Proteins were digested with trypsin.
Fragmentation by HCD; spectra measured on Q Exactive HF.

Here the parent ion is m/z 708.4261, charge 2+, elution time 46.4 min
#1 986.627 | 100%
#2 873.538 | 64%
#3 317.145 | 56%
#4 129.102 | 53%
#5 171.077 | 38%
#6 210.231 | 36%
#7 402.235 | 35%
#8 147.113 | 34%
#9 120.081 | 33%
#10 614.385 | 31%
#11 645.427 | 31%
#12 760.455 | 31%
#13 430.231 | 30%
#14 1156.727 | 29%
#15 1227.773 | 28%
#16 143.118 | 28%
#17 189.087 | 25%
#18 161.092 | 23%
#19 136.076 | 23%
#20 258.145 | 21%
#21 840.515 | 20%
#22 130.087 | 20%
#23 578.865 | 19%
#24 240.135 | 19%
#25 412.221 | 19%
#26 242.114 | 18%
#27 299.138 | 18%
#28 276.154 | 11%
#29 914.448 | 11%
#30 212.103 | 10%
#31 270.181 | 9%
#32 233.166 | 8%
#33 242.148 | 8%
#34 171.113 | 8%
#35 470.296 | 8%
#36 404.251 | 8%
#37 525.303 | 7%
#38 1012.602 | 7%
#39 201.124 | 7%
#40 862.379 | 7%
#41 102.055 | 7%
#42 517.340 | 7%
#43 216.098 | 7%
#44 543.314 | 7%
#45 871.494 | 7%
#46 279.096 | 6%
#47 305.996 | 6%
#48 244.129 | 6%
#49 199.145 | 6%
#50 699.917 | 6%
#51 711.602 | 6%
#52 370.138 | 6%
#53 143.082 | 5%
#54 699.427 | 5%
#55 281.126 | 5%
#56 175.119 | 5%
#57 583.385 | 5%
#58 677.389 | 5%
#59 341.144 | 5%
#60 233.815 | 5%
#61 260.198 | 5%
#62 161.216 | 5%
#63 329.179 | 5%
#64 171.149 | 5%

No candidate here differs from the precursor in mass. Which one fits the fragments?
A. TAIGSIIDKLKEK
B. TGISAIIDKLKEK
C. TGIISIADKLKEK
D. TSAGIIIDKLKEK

Select D (TSAGIIIDKLKEK). Matched b and y ions by option: 11 for A, 11 for B, 7 for C and 17 for D.

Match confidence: 99%
What each peak is: 102.055 is imm E, 129.102 is y1-H2O, 130.087 is y1-NH3, 143.118 is int. GI-CO, 147.113 is y1, 161.092 is a2, 171.077 is b2-H2O, 171.113 is int. GI, 189.087 is b2, 216.098 is int. SAG, 242.114 is b3-H2O, 242.148 is int. AGI, 244.129 is int. DK, 258.145 is y2-H2O, 276.154 is y2, 299.138 is b4-H2O, 317.145 is b4, 329.179 is int. SAGI, 402.235 is a5, 404.251 is y3, 412.221 is b5-H2O, 430.231 is b5, 470.296 is int. IIDK, 517.340 is y4, 525.303 is b6-H2O, 543.314 is b6, 578.865 is y10++, 614.385 is y11++, 645.427 is y5, 699.427 is precursor-H2O++, 699.917 is precursor-NH3++, 760.455 is y6, 873.538 is y7, 986.627 is y8, 1012.602 is b10, 1156.727 is y10, 1227.773 is y11